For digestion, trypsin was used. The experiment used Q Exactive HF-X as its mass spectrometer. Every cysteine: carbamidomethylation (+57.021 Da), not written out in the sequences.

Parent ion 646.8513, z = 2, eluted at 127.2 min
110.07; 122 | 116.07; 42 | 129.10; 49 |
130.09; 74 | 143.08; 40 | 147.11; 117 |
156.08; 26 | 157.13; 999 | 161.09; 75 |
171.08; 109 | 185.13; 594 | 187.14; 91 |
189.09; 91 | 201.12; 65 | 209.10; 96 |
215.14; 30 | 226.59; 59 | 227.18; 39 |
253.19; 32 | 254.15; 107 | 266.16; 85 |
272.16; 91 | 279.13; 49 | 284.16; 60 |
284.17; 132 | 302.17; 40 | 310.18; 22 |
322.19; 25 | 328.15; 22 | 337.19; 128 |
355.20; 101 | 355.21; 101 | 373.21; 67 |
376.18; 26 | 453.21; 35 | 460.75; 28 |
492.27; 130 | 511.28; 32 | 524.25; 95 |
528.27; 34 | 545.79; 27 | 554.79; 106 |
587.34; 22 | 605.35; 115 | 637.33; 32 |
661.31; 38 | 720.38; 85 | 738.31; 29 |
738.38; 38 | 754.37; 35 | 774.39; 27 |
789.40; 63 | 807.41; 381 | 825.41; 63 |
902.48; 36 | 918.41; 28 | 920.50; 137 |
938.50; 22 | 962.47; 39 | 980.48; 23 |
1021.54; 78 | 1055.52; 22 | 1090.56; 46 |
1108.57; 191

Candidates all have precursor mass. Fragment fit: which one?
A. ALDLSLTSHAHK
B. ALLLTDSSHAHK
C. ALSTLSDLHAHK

Answer: C
Tally of matched b and y ions: 8 for A, 8 for B and 17 for C.

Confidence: near certain
Peak annotations: {"147.11": "y1", "284.17": "y2", "355.21": "y3", "492.27": "y4", "605.35": "y5", "720.38": "y6", "807.41": "y7", "920.50": "y8", "460.75": "y8++", "1021.54": "y9", "511.28": "y9++", "1108.57": "y10", "554.79": "y10++", "185.13": "b2", "272.16": "b3", "373.21": "b4", "938.50": "b9", "129.10": "y1-H2O", "130.09": "y1-NH3", "266.16": "y2-H2O", "789.40": "y7-H2O", "902.48": "y8-H2O", "1090.56": "y10-H2O", "545.79": "y10-H2O++", "254.15": "b3-H2O", "355.20": "b4-H2O", "157.13": "a2", "161.09": "internal ST-CO", "171.08": "internal ST-H2O", "187.14": "internal TL-CO", "189.09": "internal ST", "201.12": "internal LS", "209.10": "internal HA", "215.14": "internal TL", "284.16": "internal LST-H2O", "302.17": "internal LST", "322.19": "internal LHA", "453.21": "internal SDLH", "110.07": "Imm-H"}